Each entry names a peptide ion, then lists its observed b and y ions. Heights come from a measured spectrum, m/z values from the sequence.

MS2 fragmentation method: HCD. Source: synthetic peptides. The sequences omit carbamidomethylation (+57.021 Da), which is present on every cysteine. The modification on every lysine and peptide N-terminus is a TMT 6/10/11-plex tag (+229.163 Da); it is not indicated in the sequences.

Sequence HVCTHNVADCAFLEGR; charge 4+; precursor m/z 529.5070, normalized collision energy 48
	175.119 36.0 (y1)
	184.118 2.0 (b1++)
	232.140 55.0 (y2)
	288.816 3.0 (b5+++)
	313.668 6.0 (b3++)
	326.831 13.0 (b6+++)
	361.183 39.0 (y3)
	367.229 37.0 (b1)
	432.721 40.0 (b5++)
	466.298 26.0 (b2)
	474.267 48.0 (y4)
	489.742 100.0 (b6++)
	539.277 15.0 (b7++)
	574.795 5.0 (b8++)
	621.336 26.0 (y5)
	626.328 26.0 (b3)
	632.309 11.0 (b9++)
	692.373 6.0 (y6)
	727.376 33.0 (b4)
	864.435 5.0 (b5)
	978.478 2.0 (b6)

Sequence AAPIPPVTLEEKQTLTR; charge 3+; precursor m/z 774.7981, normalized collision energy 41
	175.119 19.0 (y1)
	276.167 4.0 (y2)
	301.207 67.0 (b1)
	372.244 100.0 (b2)
	389.251 5.0 (y3)
	469.297 29.0 (b3)
	490.298 6.0 (y4)
	552.832 2.0 (y7++)
	582.381 77.0 (b4)
	617.354 2.0 (y8++)
	618.357 6.0 (y5)
	724.420 3.0 (y10++)
	822.480 16.0 (y12++)
	871.006 13.0 (y13++)
	975.615 7.0 (y6)
	976.603 3.0 (b8)
	1104.657 7.0 (y7)
	1233.700 7.0 (y8)
	1346.784 7.0 (y9)
	1347.772 4.0 (b11)
	1447.832 8.0 (y10)
	1546.900 3.0 (y11)
	1643.953 8.0 (y12)
	1741.006 9.0 (y13)

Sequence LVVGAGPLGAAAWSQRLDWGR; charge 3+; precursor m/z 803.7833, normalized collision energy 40
	175.119 25.0 (y1)
	232.140 6.0 (y2)
	343.254 54.0 (b1)
	418.220 100.0 (y3)
	442.323 41.0 (b2)
	533.247 5.0 (y4)
	541.391 17.0 (b3)
	598.413 21.0 (b4)
	602.305 1.0 (y9++)
	637.823 1.0 (y10++)
	646.331 7.0 (y5)
	669.450 15.0 (b5)
	673.342 1.0 (y11++)
	708.860 1.0 (y12++)
	726.471 60.0 (b6)
	737.371 2.0 (y13++)
	842.439 5.0 (y15++)
	870.950 6.0 (y16++)
	882.510 1.0 (b16++)
	906.469 3.0 (y17++)
	930.490 2.0 (y7)
	934.979 12.0 (y18++)
	936.608 4.0 (b8)
	984.514 13.0 (y19++)
	993.629 4.0 (b9)
	996.565 11.0 (b18++)
	1017.522 2.0 (y8)
	1034.048 10.0 (y20++)
	1064.667 4.0 (b10)
	1118.115 3.0 (b20++)
	1135.704 3.0 (b11)
	1203.602 1.0 (y9)
	1206.741 3.0 (b12)
	1274.639 1.0 (y10)
	1345.676 1.0 (y11)

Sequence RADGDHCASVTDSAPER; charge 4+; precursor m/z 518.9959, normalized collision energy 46
	175.119 26.0 (y1)
	193.639 1.0 (b1++)
	201.111 2.0 (y3++)
	286.671 14.0 (b3++)
	294.486 6.0 (b6+++)
	304.162 3.0 (y2)
	315.182 2.0 (b4++)
	347.829 4.0 (b7+++)
	372.696 100.0 (b5++)
	386.271 1.0 (b1)
	400.519 1.0 (b9+++)
	401.214 19.0 (y3)
	441.225 37.0 (b6++)
	467.224 2.0 (b11+++)
	472.251 6.0 (y4)
	521.240 9.0 (b7++)
	556.759 4.0 (b8++)
	559.283 26.0 (y5)
	572.335 5.0 (b3)
	600.275 2.0 (b9++)
	629.357 1.0 (b4)
	674.310 9.0 (y6)
	744.384 13.0 (b5)
	775.358 9.0 (y7)
	874.427 1.0 (y8)
	881.443 3.0 (b6)
	961.458 2.0 (y9)

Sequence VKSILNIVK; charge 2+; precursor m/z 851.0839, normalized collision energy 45
	329.239 47.0 (b1)
	376.276 87.0 (y1)
	443.810 24.0 (b4++)
	475.344 45.0 (y2)
	500.352 20.0 (b5++)
	557.373 53.0 (b6++)
	588.428 18.0 (y3)
	613.915 2.0 (b7++)
	686.497 71.0 (b2)
	686.968 4.0 (y8++)
	702.471 24.0 (y4)
	773.529 78.0 (b3)
	815.555 19.0 (y5)
	886.613 48.0 (b4)
	928.639 7.0 (y6)
	999.697 35.0 (b5)
	1015.671 9.0 (y7)
	1113.740 100.0 (b6)
	1226.824 15.0 (b7)
	1325.892 8.0 (b8)
	1372.929 3.0 (y8)

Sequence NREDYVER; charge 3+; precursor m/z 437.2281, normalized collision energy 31
	175.119 47.0 (y1)
	250.661 9.0 (b2++)
	304.162 17.0 (y2)
	315.182 4.0 (b3++)
	344.213 3.0 (b1)
	372.696 100.0 (b4++)
	403.230 22.0 (y3)
	454.227 23.0 (b5++)
	503.761 13.0 (b6++)
	566.293 46.0 (y4)
	568.283 35.0 (b7++)
	681.320 10.0 (y5)
	810.363 5.0 (y6)

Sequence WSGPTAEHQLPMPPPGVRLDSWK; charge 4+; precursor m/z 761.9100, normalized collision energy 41
	376.276 50.0 (y1)
	416.250 11.0 (b1)
	503.282 12.0 (b2)
	548.275 29.0 (b8++)
	560.303 18.0 (b3)
	562.355 6.0 (y2)
	612.304 24.0 (b9++)
	643.875 12.0 (y9++)
	649.387 20.0 (y3)
	692.401 26.0 (y10++)
	740.927 84.0 (y11++)
	758.403 20.0 (b5)
	764.414 11.0 (y4)
	806.448 10.0 (y12++)
	829.441 33.0 (b6)
	854.974 35.0 (y13++)
	911.516 9.0 (y14++)
	958.483 100.0 (b7)
	1095.542 11.0 (b8)
	1286.742 14.0 (y9)
	1383.795 12.0 (y10)
	1480.847 14.0 (y11)

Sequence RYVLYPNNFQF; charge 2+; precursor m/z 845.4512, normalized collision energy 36
	166.086 14.0 (y1)
	294.145 10.0 (y2)
	386.271 21.0 (b1)
	462.779 42.0 (b5++)
	511.305 28.0 (b6++)
	549.335 10.0 (b2)
	568.327 76.0 (b7++)
	625.348 100.0 (b8++)
	648.403 25.0 (b3)
	698.882 24.0 (b9++)
	761.487 54.0 (b4)
	762.912 10.0 (b10++)
	766.352 8.0 (y6)
	924.550 82.0 (b5)
	929.415 2.0 (y7)
	1021.603 1.0 (b6)
	1135.646 31.0 (b7)
	1249.689 42.0 (b8)
	1396.757 5.0 (b9)

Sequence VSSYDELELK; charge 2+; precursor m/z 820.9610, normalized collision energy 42
	329.239 88.0 (b1)
	376.276 100.0 (y1)
	416.271 48.0 (b2)
	489.360 69.0 (y2)
	503.303 40.0 (b3)
	618.402 24.0 (y3)
	666.366 12.0 (b4)
	731.486 21.0 (y4)
	781.393 97.0 (b5)
	860.529 17.0 (y5)
	910.436 60.0 (b6)
	975.556 8.0 (y6)
	1023.520 23.0 (b7)
	1138.619 5.0 (y7)
	1152.562 22.0 (b8)
	1225.651 4.0 (y8)
	1265.646 3.0 (b9)
	1312.683 6.0 (y9)

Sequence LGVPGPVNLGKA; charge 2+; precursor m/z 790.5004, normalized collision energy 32
	343.254 13.0 (b1)
	400.276 23.0 (b2)
	447.313 3.0 (y2)
	464.295 1.0 (y7++)
	499.344 100.0 (b3)
	504.334 8.0 (y3)
	541.332 22.0 (y9++)
	590.866 2.0 (y10++)
	596.397 2.0 (b4)
	617.418 5.0 (y4)
	653.418 4.0 (b5)
	731.461 8.0 (y5)
	745.977 13.0 (b11++)
	849.540 2.0 (b7)
	927.582 5.0 (y7)
	963.582 2.0 (b8)
	984.604 4.0 (y8)
	1076.667 2.0 (b9)
	1081.657 67.0 (y9)
	1180.725 2.0 (y10)
	1237.747 5.0 (y11)

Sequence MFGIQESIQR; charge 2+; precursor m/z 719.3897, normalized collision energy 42
	175.119 75.0 (y1)
	303.178 13.0 (y2)
	361.211 60.0 (b1)
	416.262 8.0 (y3)
	503.294 38.0 (y4)
	508.279 30.0 (b2)
	565.301 100.0 (b3)
	632.336 7.0 (y5)
	678.385 59.0 (b4)
	760.395 8.0 (y6)
	806.443 34.0 (b5)
	873.479 4.0 (y7)
	930.500 15.0 (y8)
	935.486 22.0 (b6)
	1022.518 14.0 (b7)
	1077.569 20.0 (y9)
	1135.602 1.0 (b8)

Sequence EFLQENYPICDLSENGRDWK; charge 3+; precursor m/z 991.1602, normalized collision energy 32
	359.213 42.0 (b1)
	376.276 37.0 (y1)
	502.777 23.0 (y6++)
	506.281 38.0 (b2)
	562.355 61.0 (y2)
	610.815 9.0 (y8++)
	619.365 32.0 (b3)
	667.357 100.0 (y9++)
	677.382 8.0 (y3)
	724.870 8.0 (y10++)
	747.424 30.0 (b4)
	804.885 10.0 (y11++)
	876.466 30.0 (b5)
	909.954 45.0 (y13++)
	1048.507 17.0 (y15++)
	1113.028 21.0 (y16++)
	1153.573 34.0 (b7)
	1177.058 14.0 (y17++)
	1205.563 21.0 (b18++)
	1220.622 9.0 (y8)
	1233.600 10.0 (y18++)
	1307.134 12.0 (y19++)

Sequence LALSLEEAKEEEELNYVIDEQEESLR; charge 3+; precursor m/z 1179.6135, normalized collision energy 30
	175.119 20.0 (y1)
	343.254 40.0 (b1)
	375.235 20.0 (y3)
	414.291 40.0 (b2)
	504.278 20.0 (y4)
	527.375 40.0 (b3)
	707.440 40.0 (b9++)
	761.379 20.0 (y6)
	771.961 40.0 (b10++)
	836.482 40.0 (b11++)
	856.534 20.0 (b6)
	890.421 100.0 (y7)
	901.003 40.0 (b12++)
	965.525 60.0 (b13++)
	985.577 20.0 (b7)
	1005.448 40.0 (y8)
	1022.067 40.0 (b14++)
	1079.088 80.0 (b15++)
	1118.532 60.0 (y9)
	1160.620 60.0 (b16++)
	1210.154 60.0 (b17++)
	1217.601 40.0 (y10)
	1266.696 40.0 (b18++)
	1276.632 40.0 (y19++)
	1324.210 60.0 (b19++)
	1380.664 20.0 (y11)
	1494.707 40.0 (y12)
	1505.733 20.0 (y23++)
	1597.793 20.0 (y25++)
	1607.791 20.0 (y13)